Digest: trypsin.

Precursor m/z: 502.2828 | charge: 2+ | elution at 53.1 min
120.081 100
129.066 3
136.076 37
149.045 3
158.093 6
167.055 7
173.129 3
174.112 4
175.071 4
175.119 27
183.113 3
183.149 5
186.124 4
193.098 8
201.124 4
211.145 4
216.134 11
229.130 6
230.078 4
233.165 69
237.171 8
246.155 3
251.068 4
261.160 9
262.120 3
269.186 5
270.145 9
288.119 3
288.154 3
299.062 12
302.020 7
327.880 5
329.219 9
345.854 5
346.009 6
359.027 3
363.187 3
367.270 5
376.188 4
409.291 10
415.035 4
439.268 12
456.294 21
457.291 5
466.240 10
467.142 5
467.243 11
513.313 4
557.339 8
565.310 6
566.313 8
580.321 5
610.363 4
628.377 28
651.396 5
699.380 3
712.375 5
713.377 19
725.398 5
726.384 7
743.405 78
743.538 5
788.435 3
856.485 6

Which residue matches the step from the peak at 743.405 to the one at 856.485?
A gap of 113.080 fits leucine or isoleucine (L/I), residue mass 113.084.

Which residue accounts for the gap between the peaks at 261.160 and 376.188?
It works out to 115.028, which fits aspartate (D) (residue mass 115.027).

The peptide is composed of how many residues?
9 residues long.

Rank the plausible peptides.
{"FIDATPLAR": "firm"}

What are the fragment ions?
120.08 immonium F | 158.09 y(1)-17 | 175.12 y(1) | 183.15 internal PL-28 | 211.15 internal PL | 229.13 y(2)-17 | 233.17 a(2) | 246.16 y(2) | 261.16 b(2) | 270.15 internal ATP | 288.12 internal DAT | 376.19 b(3) | 439.27 y(4)-17 | 456.29 y(4) | 557.34 y(5) | 610.36 y(6)-18 | 628.38 y(6) | 725.40 y(7)-18 | 726.38 y(7)-17 | 743.41 y(7) | 856.49 y(8)

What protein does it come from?
PH domain-containing protein (PTSG_04465, F2U8M8, Salpingoeca rosetta), residues 528 to 536.

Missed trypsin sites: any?
None.

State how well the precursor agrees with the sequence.
The calculated m/z comes out at 502.2822, for an error of +1.2 ppm.